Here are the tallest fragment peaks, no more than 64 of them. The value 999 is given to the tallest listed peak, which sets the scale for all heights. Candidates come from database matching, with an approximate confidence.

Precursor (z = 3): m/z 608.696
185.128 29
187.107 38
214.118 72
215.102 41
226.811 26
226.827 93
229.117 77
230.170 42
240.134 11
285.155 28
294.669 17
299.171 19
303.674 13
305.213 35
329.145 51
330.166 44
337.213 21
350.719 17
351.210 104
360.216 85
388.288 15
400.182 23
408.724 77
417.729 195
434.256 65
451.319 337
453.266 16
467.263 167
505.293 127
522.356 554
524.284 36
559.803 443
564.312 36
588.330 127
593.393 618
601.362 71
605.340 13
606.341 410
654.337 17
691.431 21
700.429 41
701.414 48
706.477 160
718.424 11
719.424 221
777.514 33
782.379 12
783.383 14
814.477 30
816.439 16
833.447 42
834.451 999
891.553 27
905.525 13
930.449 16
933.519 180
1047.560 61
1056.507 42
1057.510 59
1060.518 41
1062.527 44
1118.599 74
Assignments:
- 185.128: int AL
- 187.107: int DV-CO
- 214.118: int VN
- 215.102: int DV
- 229.117: int ID
- 285.155: int VNA
- 299.171: int NAL
- 305.213: tag ion
- 329.145: int DVN
- 330.166: int TID
- 400.182: int DVNA
- 434.256: b1
- 451.319: y1
- 505.293: b2
- 522.356: y2
- 588.330: b3-H2O
- 593.393: y3
- 601.362: y9-NH3++
- 606.341: b3
- 691.431: a4
- 701.414: b4-H2O
- 706.477: y4
- 719.424: b4
- 777.514: y5
- 816.439: b5-H2O
- 834.451: b5
- 891.553: y6
- 905.525: a6
- 933.519: b6
- 1047.560: b7
- 1118.599: b8
Best match: (+304.21)-EATIDVNALAAK(+304.21)
Est. probability: 99%
PTMs: a TMTpro tag on the N-terminus and a TMTpro tag on K12
Calculated mass: 1823.0650 Da
Bond coverage: 11 of 11
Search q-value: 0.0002
Order taken from the database: none
Apparently also in the isolation window: (+304.21)-SFDEFIR, charge 2, m/z 609.33; its peaks: y4 564.312, b3 654.337, b4 783.383, b5 930.449

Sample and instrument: Digestion enzyme: trypsin. Run on Orbitrap Fusion Lumos.